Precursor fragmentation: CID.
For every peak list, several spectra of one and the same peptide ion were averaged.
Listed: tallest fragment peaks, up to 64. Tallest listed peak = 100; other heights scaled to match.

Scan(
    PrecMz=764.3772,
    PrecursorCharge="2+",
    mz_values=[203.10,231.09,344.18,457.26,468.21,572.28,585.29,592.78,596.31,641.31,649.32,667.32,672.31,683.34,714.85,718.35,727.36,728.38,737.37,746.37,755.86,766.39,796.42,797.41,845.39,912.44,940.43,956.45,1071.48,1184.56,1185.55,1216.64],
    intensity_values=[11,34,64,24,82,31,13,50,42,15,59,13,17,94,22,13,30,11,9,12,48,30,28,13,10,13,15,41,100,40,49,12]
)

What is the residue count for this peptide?
A total of 14 residues.

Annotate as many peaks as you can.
[(203.10, "a2"), (231.09, "b2"), (344.18, "b3"), (457.26, "b4"), (468.21, "y5"), (572.28, "b5"), (592.78, "y11²⁺"), (596.31, "y6"), (649.32, "y12²⁺"), (667.32, "b12-H2O²⁺"), (683.34, "y7"), (718.35, "b13-NH3²⁺"), (755.86, "prec-NH3²⁺"), (796.42, "y8"), (797.41, "y8+i"), (845.39, "b7"), (956.45, "y9"), (1071.48, "y10"), (1184.56, "y11"), (1185.55, "y11+i")]

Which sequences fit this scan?
#1 TEILDC[+57.0215]LSKPHGTG [0.99]